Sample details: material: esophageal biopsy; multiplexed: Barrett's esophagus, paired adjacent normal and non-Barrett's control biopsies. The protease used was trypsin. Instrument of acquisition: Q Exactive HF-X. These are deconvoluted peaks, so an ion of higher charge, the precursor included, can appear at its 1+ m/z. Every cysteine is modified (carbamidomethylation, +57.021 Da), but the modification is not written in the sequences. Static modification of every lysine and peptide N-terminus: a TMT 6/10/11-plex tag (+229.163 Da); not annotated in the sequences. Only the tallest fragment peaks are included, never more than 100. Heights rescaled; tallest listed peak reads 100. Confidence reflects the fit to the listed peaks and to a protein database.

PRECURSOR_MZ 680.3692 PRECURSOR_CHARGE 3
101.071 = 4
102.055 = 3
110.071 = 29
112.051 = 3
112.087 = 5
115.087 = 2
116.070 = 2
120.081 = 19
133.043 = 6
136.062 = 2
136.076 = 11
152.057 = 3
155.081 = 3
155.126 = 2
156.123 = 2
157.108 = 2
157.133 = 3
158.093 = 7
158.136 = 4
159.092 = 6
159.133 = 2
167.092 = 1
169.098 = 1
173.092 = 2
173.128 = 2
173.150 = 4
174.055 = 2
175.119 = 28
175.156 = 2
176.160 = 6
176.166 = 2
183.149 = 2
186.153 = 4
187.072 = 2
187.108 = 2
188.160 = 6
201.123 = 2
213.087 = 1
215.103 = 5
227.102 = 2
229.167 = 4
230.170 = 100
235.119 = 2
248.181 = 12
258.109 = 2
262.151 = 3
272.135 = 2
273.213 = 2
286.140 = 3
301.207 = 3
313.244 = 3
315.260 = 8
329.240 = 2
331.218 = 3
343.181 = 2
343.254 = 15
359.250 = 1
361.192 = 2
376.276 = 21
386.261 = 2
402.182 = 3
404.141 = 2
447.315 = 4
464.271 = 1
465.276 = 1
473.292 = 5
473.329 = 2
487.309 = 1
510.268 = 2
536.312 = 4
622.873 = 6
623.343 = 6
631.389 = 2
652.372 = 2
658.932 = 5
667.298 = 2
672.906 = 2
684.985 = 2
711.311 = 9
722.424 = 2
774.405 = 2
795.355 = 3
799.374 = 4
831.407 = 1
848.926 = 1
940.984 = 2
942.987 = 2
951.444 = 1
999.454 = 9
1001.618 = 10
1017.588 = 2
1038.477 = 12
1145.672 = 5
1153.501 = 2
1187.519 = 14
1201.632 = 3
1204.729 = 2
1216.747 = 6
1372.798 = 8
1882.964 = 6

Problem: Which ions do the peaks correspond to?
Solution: y1 +R at 175.119, y5 at 667.298, y6 +Q at 795.355, y8 +GV at 951.444, y9 +S at 1038.477, y10 +D at 1153.501, y12²⁺ +WK at 848.926, b1 +L at 343.254, b4 +WKD at 1001.618, b6 +SG at 1145.672, b7²⁺ +V at 622.873, b8 +Q at 1372.798, b9²⁺ +A at 722.424, y1-H2O at 157.108, y1-NH3 at 158.093, y2-NH3 at 272.135, b5-NH3²⁺ at 536.312, a1 at 315.260, imm. Q at 101.071, imm. R-NH3 at 112.087, imm. F at 120.081, imm. C(cam) at 133.043, imm. W at 159.092, cleaved tag at 230.170

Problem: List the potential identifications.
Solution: LWKDSGVQACFNR, probability 99%